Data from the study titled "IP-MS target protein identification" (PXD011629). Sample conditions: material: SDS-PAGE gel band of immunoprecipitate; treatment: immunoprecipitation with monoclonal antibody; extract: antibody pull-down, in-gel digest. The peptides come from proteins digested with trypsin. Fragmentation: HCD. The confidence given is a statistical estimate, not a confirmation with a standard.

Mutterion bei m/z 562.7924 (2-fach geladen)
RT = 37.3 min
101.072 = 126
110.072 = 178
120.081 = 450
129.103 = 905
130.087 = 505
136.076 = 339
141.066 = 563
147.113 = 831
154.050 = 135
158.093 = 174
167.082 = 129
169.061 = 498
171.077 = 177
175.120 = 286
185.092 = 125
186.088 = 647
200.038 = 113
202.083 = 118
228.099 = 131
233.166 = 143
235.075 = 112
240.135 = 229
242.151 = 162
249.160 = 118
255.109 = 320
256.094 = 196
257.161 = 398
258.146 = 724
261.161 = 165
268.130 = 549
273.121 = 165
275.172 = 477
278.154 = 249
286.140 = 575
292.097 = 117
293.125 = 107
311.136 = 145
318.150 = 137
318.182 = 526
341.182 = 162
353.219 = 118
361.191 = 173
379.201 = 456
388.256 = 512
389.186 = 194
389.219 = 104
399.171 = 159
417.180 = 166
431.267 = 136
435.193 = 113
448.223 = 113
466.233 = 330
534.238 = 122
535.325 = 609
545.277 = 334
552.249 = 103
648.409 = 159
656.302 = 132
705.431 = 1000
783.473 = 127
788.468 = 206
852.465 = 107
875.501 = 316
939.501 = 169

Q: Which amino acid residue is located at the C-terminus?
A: Residue: lysine (K).

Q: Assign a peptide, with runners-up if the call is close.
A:
  ANSM[Oxidation]GLFLQK, probability 99%

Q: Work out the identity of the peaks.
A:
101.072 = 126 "immonium Q"
110.072 = 178 "unknown"
120.081 = 450 "immonium F"
129.103 = 905 "y1-H2O"
130.087 = 505 "y1-NH3"
136.076 = 339 "unknown"
141.066 = 563 "unknown"
147.113 = 831 "y1"
154.050 = 135 "unknown"
158.093 = 174 "a2"
167.082 = 129 "unknown"
169.061 = 498 "b2-NH3"
171.077 = 177 "unknown"
175.120 = 286 "unknown"
185.092 = 125 "unknown"
186.088 = 647 "b2"
200.038 = 113 "unknown"
202.083 = 118 "internal NS"
228.099 = 131 "unknown"
233.166 = 143 "internal LF-CO"
235.075 = 112 "internal SM[Oxidation]"
240.135 = 229 "unknown"
242.151 = 162 "internal LQ"
249.160 = 118 "unknown"
255.109 = 320 "b3-H2O"
256.094 = 196 "b3-NH3"
257.161 = 398 "y2-H2O"
258.146 = 724 "y2-NH3"
261.161 = 165 "internal LF"
268.130 = 549 "unknown"
273.121 = 165 "b3"
275.172 = 477 "y2"
278.154 = 249 "unknown"
286.140 = 575 "unknown"
292.097 = 117 "internal SM[Oxidation]G"
293.125 = 107 "unknown"
311.136 = 145 "unknown"
318.150 = 137 "internal M[Oxidation]GL"
318.182 = 526 "internal GLF"
341.182 = 162 "unknown"
353.219 = 118 "y6++"
361.191 = 173 "unknown"
379.201 = 456 "unknown"
388.256 = 512 "y3"
389.186 = 194 "unknown"
389.219 = 104 "internal FLQ"
399.171 = 159 "unknown"
417.180 = 166 "unknown"
431.267 = 136 "internal GLFL"
435.193 = 113 "unknown"
448.223 = 113 "unknown"
466.233 = 330 "unknown"
534.238 = 122 "unknown"
535.325 = 609 "y4"
545.277 = 334 "unknown"
552.249 = 103 "unknown"
648.409 = 159 "y5"
656.302 = 132 "unknown"
705.431 = 1000 "y6"
783.473 = 127 "unknown"
788.468 = 206 "y7-CH4SO"
852.465 = 107 "y7"
875.501 = 316 "y8-CH4SO"
939.501 = 169 "y8"

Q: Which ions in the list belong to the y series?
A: y1, y2, y3, y4, y5, y6, y7 and y8.

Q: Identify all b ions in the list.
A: b2 and b3.